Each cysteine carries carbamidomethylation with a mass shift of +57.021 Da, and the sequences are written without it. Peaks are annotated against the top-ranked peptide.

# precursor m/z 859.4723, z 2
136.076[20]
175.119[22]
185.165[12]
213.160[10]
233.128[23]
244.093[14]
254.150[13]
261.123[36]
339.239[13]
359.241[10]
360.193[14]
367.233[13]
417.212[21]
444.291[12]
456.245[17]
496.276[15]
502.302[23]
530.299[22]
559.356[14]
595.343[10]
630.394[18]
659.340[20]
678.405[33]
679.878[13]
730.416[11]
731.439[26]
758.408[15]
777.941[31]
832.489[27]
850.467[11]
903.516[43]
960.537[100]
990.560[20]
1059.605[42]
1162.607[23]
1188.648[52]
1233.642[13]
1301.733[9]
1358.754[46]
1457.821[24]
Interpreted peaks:
- 136.076: immonium Y
- 175.119: y1+
- 185.165: internal-VL-CO
- 213.160: internal-VL
- 233.128: a2+
- 254.150: internal-PVG
- 261.123: b2+
- 360.193: b3+
- 367.233: internal-PVGI
- 417.212: b4+
- 444.291: y4+
- 496.276: internal-PVGIE
- 502.302: a5+
- 530.299: b5+
- 595.343: internal-PVGIEV
- 659.340: b6+
- 678.405: y6+
- 679.878: y13++
- 730.416: a7+
- 758.408: b7+
- 777.941: y15++
- 850.467: prec-H2O++
- 903.516: y8+
- 960.537: y9+
- 1059.605: y10+
- 1188.648: y11+
- 1301.733: y12+
- 1358.754: y13+
- 1457.821: y14+
Possible identities:
1) YPVGIEVGPQPHGVLR	confident
Modified residues: none
Formula: C79H124N22O21
Calculated mass: 1716.9311 Da
Precursor error: -0.6 ppm
Backbone bonds with an ion: 11 of 15
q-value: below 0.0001
Species: Mus musculus
Precursor neutral mass: 1716.930 Da

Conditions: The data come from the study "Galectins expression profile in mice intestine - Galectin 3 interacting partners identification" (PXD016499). The sample derives from Mus musculus. The sample: strain: C57BL/6; material: jejunum enterocytes. Protein digestion was performed with trypsin. Which fragmentation method? HCD.